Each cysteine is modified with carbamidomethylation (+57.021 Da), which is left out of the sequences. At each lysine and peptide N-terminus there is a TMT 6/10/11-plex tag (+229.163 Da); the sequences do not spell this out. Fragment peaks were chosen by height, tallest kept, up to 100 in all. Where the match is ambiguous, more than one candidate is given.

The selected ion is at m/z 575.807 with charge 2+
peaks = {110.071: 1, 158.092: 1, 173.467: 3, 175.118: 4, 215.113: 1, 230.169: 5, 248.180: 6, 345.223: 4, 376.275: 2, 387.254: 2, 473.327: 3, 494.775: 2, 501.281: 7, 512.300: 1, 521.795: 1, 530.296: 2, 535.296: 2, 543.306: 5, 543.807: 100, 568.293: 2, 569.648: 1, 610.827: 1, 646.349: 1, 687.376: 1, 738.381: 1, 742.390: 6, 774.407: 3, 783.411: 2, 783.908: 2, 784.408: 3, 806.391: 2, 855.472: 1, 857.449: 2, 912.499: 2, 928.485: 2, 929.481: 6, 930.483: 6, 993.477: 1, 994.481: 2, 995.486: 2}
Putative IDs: {"M[+15.9949]QATELGR": "90%"}
Modified residues: oxidation on M1; Calculated monoisotopic mass: 1149.6015 Da; Share of listed intensity explained: 65%; Backbone bonds with an ion: 4 of 7; Protein: RNA helicase (CTHT_0009470, G0S0B9); Protein positions: 1028-1035; Species: Chaetomium thermophilum; Stretches of unproven order: A3-E5, L6-G7
Fragment annotation:
| m/z | ion |
|---|---|
| 158.092 | y(1)-NH3 |
| 175.118 | y(1) |
| 215.113 | y(2)-NH3 |
| 230.169 | tag ion |
| 345.223 | y(3) |
| 512.300 | b(3)-CH4SO |
| 543.807 | prec-CH4SO 2+ |
| 646.349 | y(6) |
| 742.390 | b(5)-CH4SO |
| 774.407 | y(7) |
| 806.391 | b(5) |
| 855.472 | b(6)-CH4SO |
| 912.499 | b(7)-CH4SO |

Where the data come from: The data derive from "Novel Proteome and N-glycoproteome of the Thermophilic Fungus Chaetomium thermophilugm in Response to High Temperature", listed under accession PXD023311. Derived from Thermochaetoides thermophila. Sample details: strain: CGMCC 3.17990; material: mycelium; medium: CCM medium; time: 3 days growth; temperature: 30, 50 and 55 °C mixed in one TMT set; fraction: 12. Digestion: trypsin. The peptide ions were fragmented by HCD; the mass spectrometer was Q Exactive Plus.